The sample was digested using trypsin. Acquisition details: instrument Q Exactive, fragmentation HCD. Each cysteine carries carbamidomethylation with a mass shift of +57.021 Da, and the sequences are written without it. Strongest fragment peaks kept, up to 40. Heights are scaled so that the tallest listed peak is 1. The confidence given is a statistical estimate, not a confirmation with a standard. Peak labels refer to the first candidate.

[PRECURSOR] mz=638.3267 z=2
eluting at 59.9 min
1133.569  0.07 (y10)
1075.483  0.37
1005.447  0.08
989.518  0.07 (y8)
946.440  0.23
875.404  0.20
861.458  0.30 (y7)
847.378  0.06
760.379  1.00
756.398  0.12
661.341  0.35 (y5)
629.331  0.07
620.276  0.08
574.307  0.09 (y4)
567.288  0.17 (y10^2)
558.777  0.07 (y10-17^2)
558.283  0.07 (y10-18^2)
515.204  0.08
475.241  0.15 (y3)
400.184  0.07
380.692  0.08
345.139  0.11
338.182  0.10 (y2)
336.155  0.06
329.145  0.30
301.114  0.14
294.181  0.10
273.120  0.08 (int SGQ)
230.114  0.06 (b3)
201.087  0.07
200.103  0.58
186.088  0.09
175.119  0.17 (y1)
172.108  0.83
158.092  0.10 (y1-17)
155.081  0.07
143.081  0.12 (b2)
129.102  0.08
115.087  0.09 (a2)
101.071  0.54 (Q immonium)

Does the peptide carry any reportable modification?
The answer is no.

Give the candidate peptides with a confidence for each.
AASGQTVSVHYR
ID confidence: secure

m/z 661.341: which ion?
The identity of the m/z 661.341 peak is y5: the last 5 residues (SVHYR), charge 1+.